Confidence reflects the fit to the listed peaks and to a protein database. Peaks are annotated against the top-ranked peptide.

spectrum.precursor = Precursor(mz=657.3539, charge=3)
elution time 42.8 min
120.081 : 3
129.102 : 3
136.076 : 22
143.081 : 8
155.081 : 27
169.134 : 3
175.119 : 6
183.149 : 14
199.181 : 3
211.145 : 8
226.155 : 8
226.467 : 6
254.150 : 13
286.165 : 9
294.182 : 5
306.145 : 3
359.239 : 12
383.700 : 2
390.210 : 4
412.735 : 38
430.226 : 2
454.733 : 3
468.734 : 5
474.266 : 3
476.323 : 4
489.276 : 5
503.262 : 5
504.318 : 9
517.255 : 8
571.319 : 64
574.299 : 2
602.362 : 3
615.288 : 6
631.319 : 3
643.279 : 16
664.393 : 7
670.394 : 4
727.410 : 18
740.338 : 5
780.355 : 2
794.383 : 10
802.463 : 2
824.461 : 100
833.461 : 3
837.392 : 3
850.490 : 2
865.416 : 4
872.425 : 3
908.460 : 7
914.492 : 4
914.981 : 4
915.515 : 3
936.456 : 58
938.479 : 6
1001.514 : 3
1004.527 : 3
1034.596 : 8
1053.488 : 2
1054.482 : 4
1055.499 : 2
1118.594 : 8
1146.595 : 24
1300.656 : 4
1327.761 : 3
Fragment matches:
ion	m/z
y1	175.119
y3	359.239
y4	474.266
y5	571.319
y5^2	286.165
y6	670.394
y7	727.410
y8	824.461
y8^2	412.735
y10	1034.596
y13	1327.761
y13^2	664.393
y17^2	914.492
b2	143.081
b3	306.145
b6	643.279
b7	740.338
b8	837.392
b9	936.456
b9^2	468.734
b10^2	517.255
b11	1146.595
b13	1300.656
a6	615.288
a9	908.460
a11	1118.594
int. PG	155.081
int. PL-28	183.149
int. PL	211.145
int. PGV	254.150
int. PPV	294.182
int. PPVPL	504.318
imm Y	136.076
Peptide: AAYAEHPPVPLPGVPDAIR, probability 0.99
Calculated mass: 1969.0421 Da
Error: -1.2 ppm
Bonds covered: 14 of 18
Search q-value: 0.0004
Neutral mass: 1969.040 Da
Order taken from the database: A4-H6, A17-I18
Likely co-fragmented peptide: VTHDLTQEEIAQLVGASR/3 at m/z 656.34, with y4 390.210, y5 489.276, y6 602.362, b9 1053.488

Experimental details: The study examines the function of DivIVA-domain proteins of Mycobacterium smegmatis, here the interaction partners of Msm5083 in lipid biogenesis. Anti-FLAG immunoprecipitates from a strain expressing 3XFLAG-tagged Msm5083 and from a control strain carrying the empty 3XFLAG vector, both grown 12 h, were compared in four biological replicates each. Experimental condition: organism: Mycobacterium smegmatis; material: cell lysate immunoprecipitate; treatment: anti-FLAG pull-down; time: 12 h growth. For digestion, trypsin was used. The fragmentation method was HCD, and the measurements were made on orbitrap.